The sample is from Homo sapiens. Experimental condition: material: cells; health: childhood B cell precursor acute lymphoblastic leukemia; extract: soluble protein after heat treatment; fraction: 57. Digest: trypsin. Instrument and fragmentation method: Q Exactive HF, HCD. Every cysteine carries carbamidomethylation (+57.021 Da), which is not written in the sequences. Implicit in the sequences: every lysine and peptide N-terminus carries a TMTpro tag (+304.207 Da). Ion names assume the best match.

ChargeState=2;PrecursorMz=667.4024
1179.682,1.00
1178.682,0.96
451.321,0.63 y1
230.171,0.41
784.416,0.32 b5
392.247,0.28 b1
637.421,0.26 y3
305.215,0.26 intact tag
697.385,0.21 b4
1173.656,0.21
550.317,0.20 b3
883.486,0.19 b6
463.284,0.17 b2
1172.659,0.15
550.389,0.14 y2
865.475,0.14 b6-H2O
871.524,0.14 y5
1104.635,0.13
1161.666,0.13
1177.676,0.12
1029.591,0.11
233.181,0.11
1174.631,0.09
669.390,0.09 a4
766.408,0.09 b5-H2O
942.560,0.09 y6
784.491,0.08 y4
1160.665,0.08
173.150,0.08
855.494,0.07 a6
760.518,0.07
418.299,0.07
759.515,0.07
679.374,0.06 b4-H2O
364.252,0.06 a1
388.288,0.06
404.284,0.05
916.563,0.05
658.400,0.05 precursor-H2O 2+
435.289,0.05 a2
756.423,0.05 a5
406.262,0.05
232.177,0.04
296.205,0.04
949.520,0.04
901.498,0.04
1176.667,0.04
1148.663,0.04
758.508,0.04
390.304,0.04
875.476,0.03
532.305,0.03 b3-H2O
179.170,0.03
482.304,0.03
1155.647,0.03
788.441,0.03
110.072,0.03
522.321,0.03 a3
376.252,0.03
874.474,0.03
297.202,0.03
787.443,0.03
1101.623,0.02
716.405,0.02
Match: SASFSVK - high, 99%
PTMs: only the fixed ones; Chemical formula: C48[13C]14H102N10[15N]4O17; Monoisotopic mass: 1332.7898 Da; Mass error: +0.3 ppm; Intensity explained: 44%; Bonds covered: 6 of 6